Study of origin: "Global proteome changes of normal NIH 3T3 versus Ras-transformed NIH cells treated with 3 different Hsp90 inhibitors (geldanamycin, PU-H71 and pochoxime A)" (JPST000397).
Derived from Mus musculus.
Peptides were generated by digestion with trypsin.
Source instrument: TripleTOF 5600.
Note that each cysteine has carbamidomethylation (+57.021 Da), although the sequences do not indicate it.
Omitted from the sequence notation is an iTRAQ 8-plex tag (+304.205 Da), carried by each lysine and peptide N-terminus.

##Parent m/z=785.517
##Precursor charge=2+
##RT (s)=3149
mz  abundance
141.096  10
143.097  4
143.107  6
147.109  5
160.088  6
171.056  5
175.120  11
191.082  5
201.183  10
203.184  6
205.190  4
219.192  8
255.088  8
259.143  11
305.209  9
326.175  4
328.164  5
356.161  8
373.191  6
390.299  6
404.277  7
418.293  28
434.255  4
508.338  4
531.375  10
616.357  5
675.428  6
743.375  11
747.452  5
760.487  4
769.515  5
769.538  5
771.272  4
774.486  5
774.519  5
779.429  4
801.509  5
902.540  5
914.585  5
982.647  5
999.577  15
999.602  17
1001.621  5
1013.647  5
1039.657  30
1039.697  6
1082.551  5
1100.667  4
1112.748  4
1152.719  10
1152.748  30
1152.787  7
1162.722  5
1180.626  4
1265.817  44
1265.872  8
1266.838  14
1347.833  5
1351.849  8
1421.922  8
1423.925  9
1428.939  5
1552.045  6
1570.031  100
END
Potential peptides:
* LLGNVLVVVLAR, almost certain, 99%
Modifications: only the fixed ones; Monoisotopic mass: 1569.0285 Da; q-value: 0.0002; Measured neutral mass: 1569.019 Da; Residues the ladder does not order: N4-V5, V9-A11
Peak annotations: 175.120 [y1+]; 305.209 [cleaved tag]; 390.299 [a1+]; 418.293 [b1+]; 531.375 [b2+]; 769.538 [y7+]; 801.509 [b5+]; 914.585 [b6+]; 982.647 [y9+]; 1013.647 [b7+]; 1039.657 [y10+]; 1112.748 [b8+]; 1152.748 [y11+]; 1570.031 [precursor+]